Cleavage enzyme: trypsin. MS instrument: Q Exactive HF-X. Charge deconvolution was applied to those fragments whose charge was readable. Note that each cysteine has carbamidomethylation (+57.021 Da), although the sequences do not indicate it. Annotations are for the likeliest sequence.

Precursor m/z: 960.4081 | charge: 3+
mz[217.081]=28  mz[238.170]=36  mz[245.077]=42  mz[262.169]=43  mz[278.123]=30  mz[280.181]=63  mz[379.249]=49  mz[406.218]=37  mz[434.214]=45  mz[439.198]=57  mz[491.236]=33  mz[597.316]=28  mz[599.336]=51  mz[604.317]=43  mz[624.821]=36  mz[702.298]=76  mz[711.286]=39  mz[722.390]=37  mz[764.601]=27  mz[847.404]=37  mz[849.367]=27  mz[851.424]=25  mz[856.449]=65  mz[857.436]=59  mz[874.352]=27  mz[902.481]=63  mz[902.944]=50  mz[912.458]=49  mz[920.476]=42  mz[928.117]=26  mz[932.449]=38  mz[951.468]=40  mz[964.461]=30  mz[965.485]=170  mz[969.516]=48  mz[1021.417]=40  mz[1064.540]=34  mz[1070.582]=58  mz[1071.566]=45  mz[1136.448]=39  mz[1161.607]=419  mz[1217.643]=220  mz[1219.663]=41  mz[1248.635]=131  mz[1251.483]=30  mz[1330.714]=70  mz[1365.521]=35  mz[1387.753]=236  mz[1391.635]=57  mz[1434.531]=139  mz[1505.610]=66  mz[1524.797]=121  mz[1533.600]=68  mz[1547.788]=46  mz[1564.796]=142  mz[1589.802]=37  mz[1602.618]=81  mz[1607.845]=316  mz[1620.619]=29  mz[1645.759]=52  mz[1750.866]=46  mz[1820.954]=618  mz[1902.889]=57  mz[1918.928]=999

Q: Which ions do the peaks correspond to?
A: y2 (238.170) | y6 (722.390) | y8 (965.485) | y9 (1064.540) | y10 (1161.607) | y11 (1248.635) | y11^2 (624.821) | b6 (711.286) | b7 (874.352) | b8 (1021.417) | b9 (1136.448) | b10 (1251.483) | b11 (1365.521) | b12-H3PO4 (1434.531) | b13-H3PO4 (1533.600) | b14-H3PO4 (1620.619)

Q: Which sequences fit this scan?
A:
1) DSGQWHYFDDNS[Phospho]VSPVNENQIESK[Label:2H(4)], almost certain

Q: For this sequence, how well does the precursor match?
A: Error +0.1 ppm vs. calculated m/z 960.4080.

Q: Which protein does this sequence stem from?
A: Ubiquitin carboxyl-terminal hydrolase 11 (USP11, P51784), residues 897 to 920.

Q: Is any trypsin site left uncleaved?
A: No.

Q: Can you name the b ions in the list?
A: b6, b7, b8, b9, b10 and b11.